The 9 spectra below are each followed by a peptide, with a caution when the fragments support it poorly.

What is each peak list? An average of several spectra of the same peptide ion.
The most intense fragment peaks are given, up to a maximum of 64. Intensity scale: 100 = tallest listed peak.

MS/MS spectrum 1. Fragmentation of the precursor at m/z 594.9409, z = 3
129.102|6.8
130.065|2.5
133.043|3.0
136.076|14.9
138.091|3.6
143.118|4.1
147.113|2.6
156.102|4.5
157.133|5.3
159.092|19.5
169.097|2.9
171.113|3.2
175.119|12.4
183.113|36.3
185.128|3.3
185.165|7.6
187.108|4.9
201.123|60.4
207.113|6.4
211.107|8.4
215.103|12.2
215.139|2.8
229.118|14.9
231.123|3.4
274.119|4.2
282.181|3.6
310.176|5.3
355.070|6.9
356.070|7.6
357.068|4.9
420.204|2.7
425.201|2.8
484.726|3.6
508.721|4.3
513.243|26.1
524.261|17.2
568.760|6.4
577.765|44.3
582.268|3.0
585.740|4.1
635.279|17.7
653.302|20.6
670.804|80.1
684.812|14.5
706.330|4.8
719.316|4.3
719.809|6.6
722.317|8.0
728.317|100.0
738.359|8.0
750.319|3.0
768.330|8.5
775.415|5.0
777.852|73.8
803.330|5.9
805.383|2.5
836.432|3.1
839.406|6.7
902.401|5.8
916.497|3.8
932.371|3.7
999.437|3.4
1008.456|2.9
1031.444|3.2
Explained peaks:
524.26,y3
653.30,y4
768.33,y5
513.24,y7^2+
577.77,y8^2+
670.80,y9^2+
728.32,y10^2+
777.85,y11^2+
229.12,b2
750.32,y5-H2O
1008.46,y7-NH3
568.76,y8-H2O^2+
719.32,y10-H2O^2+
719.81,y10-NH3^2+
211.11,b2-H2O
310.18,b3-H2O
425.20,b4-H2O
201.12,a2
187.11,internal VD-CO
215.10,internal VD
136.08,imm(Y)
159.09,imm(W)
Best match: EVVDWETRN[Deamidated]EYRW - very high, 99%
From protein: UPF0337 protein YjbJ (yjbJ, P68206)

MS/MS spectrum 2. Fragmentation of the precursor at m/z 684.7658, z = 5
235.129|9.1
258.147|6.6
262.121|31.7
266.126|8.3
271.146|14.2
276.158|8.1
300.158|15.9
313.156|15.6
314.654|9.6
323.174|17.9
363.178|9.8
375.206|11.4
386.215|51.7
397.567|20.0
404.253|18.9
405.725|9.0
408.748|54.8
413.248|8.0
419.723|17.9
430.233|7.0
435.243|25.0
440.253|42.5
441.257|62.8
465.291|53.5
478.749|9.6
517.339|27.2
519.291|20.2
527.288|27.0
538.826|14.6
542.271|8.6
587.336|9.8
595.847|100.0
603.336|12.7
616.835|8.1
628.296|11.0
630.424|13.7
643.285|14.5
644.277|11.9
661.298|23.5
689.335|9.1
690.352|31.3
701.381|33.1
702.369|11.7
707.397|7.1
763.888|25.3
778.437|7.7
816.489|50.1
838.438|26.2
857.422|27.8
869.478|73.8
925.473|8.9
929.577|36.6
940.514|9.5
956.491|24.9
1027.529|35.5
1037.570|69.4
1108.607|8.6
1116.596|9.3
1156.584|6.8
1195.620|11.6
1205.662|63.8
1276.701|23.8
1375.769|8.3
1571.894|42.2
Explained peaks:
661.30,b7
857.42,b9
956.49,b10
1027.53,b11
1195.62,b13
643.29,b7-H2O
644.28,b7-NH3
Best match: FGQGEAAPVVAPAPAPAPEVQTKHFTLKSDVLF - low, 60%

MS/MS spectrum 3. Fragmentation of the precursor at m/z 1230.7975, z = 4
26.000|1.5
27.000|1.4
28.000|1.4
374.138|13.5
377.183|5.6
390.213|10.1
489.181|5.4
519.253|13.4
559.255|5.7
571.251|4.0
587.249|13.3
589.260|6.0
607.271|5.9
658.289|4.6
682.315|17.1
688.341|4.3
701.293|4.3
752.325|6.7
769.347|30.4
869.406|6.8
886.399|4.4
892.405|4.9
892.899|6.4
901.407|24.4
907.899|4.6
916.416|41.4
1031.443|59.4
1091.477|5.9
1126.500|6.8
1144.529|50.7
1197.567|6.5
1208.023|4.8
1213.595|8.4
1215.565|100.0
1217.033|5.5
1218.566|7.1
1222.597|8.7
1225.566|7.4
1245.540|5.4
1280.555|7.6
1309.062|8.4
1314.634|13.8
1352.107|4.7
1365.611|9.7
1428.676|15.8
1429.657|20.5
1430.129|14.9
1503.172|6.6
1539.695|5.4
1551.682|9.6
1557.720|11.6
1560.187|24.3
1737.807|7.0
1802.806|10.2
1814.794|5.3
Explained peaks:
390.21,y3
519.25,y4
682.32,y5
769.35,y6
916.42,y7
1031.44,y8
1144.53,y9
1215.57,y10
1314.63,y11
1428.68,y12
1557.72,y13
901.41,y15^2+
377.18,b3
607.27,b5
1814.79,b15
907.90,b15^2+
1091.48,b18^2+
1280.56,b22^2+
1309.06,b23^2+
1365.61,b24^2+
1503.17,b26^2+
1560.19,b27^2+
1737.81,y15-CH4SO
869.41,y15-CH4SO^2+
892.41,y15-H2O^2+
892.90,y15-NH3^2+
589.26,b5-H2O
752.33,b6-H2O
1551.68,b27-NH3^2+
374.14,internal PM[Oxidation]E
587.25,internal PM[Oxidation]ENV
658.29,internal PM[Oxidation]ENVA
1429.66,y12 isotope
Best match: FQTTEYPTYKHDTSDYGFSYGAGLQFNPM[Oxidation]ENVALDFSYEQSR - very high, 99%
From protein: Outer membrane protein X (ompX, P0A917)

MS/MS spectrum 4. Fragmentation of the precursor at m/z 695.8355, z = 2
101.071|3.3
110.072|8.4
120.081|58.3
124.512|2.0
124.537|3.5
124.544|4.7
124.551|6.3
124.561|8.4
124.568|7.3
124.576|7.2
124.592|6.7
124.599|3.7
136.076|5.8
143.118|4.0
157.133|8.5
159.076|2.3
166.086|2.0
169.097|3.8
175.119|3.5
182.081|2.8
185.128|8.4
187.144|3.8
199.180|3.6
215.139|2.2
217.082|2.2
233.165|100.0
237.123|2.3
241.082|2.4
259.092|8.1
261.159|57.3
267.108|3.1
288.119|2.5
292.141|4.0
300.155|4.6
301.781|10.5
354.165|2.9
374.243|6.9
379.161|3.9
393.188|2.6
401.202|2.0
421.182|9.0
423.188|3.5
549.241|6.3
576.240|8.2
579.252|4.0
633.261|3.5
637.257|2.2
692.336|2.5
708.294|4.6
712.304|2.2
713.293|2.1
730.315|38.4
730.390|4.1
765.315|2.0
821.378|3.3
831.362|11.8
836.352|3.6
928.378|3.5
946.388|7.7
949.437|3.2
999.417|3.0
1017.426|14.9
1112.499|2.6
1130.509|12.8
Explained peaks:
182.08,y1
576.24,y4
633.26,y5
730.32,y6
831.36,y7
946.39,y8
1017.43,y9
1130.51,y10
261.16,b2
374.24,b3
712.30,y6-H2O
713.29,y6-NH3
928.38,y8-H2O
999.42,y9-H2O
1112.50,y10-H2O
233.17,a2
157.13,internal IA-CO
185.13,internal IA
217.08,internal DT
267.11,internal HE
288.12,internal ADT
292.14,internal PGH
300.16,internal IAD
393.19,internal TPGH
401.20,internal IADT
421.18,internal PGHE
549.24,internal PGHEQ
101.07,imm(Q)
110.07,imm(H)
120.08,imm(F)
136.08,imm(Y)
Best match: FIIADTPGHEQY - very high, 99%
From protein: Sulfate adenylyltransferase subunit 1 (cysN, P23845)

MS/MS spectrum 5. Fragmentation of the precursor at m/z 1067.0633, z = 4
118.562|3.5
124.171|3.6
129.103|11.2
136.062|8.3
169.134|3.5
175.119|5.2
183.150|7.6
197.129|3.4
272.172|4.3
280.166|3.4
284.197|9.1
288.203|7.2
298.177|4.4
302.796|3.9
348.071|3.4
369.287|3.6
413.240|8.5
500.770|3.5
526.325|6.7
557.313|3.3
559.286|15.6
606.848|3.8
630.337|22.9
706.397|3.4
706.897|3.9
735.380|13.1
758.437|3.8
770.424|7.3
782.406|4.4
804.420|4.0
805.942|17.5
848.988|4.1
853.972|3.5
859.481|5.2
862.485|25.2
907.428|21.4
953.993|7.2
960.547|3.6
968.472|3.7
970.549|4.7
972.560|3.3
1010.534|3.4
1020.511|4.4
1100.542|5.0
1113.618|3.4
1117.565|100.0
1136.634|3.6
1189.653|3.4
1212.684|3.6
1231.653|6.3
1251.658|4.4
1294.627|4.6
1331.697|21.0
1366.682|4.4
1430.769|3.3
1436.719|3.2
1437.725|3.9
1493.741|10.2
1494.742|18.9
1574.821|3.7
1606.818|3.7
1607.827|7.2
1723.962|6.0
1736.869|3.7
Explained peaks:
175.12,y1
288.20,y2
735.38,y6
907.43,y8
1020.51,y9
1117.57,y10
559.29,y10^2+
1331.70,y12
1430.77,y13
1574.82,y15
500.77,b10^2+
1113.62,b11
557.31,b11^2+
1212.68,b12
606.85,b12^2+
706.40,b14^2+
770.42,b15^2+
805.94,b16^2+
1723.96,b17
862.49,b17^2+
960.55,b19^2+
1100.54,y10-NH3
853.97,b17-NH3^2+
169.13,internal PV-CO
197.13,internal PV
280.17,internal PVT-H2O
284.20,internal IVA
298.18,internal PVT
706.90,b14^2+ isotope
Best match: GGKPPVNHVNIVAQQALPVTLNEQGEGSVTLPIGDFNGELR - high, 90%

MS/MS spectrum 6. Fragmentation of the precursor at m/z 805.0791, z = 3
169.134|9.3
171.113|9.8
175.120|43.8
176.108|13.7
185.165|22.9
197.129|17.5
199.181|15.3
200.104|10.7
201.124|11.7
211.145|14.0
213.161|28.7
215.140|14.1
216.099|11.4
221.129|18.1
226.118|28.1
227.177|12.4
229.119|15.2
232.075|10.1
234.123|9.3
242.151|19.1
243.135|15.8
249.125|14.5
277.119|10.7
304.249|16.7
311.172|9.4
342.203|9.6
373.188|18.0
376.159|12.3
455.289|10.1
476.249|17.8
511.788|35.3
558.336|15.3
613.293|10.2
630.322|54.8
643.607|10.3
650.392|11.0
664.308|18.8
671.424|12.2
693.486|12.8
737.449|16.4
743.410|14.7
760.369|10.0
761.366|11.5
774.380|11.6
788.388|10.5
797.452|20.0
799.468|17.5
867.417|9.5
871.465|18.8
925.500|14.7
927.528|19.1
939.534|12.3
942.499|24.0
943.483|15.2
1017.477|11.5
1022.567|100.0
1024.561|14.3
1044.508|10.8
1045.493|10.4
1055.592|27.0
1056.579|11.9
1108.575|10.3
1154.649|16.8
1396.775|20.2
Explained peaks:
650.39,y5
797.45,y6
925.50,y7
1022.57,y8
511.79,y8^2+
1396.78,y11
249.13,b2
1017.48,b9
221.13,a2
373.19,internal PQF
376.16,internal NFN
664.31,internal PQFYQ
Best match: FTYGSSFINFNLPQFYQIVK - high, 90%
From protein: Adenylate cyclase (cyaA, P00936)

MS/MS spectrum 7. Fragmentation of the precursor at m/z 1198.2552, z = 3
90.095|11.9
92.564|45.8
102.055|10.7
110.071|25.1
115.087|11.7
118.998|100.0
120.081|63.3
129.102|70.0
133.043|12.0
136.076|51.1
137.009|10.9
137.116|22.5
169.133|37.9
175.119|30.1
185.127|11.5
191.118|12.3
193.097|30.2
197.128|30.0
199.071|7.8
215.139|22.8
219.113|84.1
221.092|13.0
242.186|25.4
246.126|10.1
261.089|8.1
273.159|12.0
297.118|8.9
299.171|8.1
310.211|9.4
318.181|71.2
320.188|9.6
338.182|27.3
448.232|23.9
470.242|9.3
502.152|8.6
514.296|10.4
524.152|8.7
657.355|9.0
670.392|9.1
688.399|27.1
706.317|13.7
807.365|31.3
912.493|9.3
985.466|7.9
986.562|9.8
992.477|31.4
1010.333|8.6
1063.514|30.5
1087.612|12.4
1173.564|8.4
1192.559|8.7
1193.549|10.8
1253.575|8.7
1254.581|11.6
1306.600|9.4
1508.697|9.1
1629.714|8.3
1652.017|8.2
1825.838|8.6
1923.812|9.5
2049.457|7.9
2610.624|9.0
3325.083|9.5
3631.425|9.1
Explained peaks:
175.12,y1
448.23,y4
706.32,y6
807.37,y7
992.48,y9
1063.51,y10
1192.56,y11
1923.81,y18
1253.58,y23^2+
219.11,b2
318.18,b3
688.40,b6
986.56,b9
1087.61,b10
670.39,b6-H2O
191.12,a2
299.17,internal QGL
310.21,internal PVL
470.24,internal PVLC[Carbamidomethyl]
102.06,imm(E)
120.08,imm(F)
133.04,imm(C(cam))
1193.55,y11 isotope
Best match: FAVLKEQGLTPVLC[Carbamidomethyl]IGETEAEN[Deamidated]EAGKTEEVCAR - high, 90%
From protein: Triosephosphate isomerase (tpiA, P0A858)

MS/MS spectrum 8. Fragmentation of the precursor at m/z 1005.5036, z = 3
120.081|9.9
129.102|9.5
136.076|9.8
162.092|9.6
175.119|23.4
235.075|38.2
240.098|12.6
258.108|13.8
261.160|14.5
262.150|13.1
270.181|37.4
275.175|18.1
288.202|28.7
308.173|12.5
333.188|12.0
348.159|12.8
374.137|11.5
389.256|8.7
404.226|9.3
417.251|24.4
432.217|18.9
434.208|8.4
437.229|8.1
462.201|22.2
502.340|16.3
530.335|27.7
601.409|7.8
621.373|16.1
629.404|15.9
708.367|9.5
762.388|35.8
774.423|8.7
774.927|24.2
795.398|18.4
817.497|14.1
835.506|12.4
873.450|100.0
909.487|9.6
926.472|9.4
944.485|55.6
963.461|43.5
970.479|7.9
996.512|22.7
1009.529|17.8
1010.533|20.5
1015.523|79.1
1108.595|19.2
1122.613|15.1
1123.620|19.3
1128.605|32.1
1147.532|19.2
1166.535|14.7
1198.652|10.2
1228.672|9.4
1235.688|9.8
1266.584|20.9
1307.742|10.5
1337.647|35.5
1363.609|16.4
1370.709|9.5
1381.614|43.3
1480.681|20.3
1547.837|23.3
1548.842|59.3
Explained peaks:
175.12,y1
288.20,y2
873.45,y7
437.23,y7^2+
944.49,y8
1015.52,y9
1128.61,y10
1370.71,y12
308.17,b3
621.37,b6
835.51,b8
1108.60,b11
926.47,y8-H2O
817.50,b8-H2O
374.14,internal PEM[Oxidation]
136.08,imm(Y)
Best match: GHISLITLASDPEM[Oxidation]YNQLAAPMLEDLR - high, 90%
From protein: Universal stress protein C (uspC, P46888)

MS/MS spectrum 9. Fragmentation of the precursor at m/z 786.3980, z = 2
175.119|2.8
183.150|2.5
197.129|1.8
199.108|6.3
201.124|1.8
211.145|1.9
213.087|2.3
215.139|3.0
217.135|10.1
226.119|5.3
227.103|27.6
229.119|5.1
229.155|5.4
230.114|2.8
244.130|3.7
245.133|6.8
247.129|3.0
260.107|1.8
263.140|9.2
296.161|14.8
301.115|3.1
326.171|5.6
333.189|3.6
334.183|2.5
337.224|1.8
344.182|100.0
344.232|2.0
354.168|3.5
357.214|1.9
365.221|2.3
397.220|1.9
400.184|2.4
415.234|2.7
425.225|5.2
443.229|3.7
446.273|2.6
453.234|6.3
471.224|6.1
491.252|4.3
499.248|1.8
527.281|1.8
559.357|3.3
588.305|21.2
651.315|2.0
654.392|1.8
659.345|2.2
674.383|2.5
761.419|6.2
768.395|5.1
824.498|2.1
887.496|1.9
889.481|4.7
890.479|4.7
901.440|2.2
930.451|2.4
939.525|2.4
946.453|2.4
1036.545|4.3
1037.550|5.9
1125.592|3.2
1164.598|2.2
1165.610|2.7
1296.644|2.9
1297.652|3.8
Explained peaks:
175.12,y1
333.19,y3
446.27,y4
559.36,y5
674.38,y6
761.42,y7
889.48,y8
1036.55,y9
1164.60,y10
1296.64,b11
890.48,y8 isotope
1165.61,y10 isotope
1297.65,b11 isotope
Best match: FLM[Oxidation]QFQSDILGTR - high, 90%
From protein: Glycerol kinase (glpK, P0A6F3)

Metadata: The specimen is from Escherichia coli. The peptide ions were fragmented by HCD.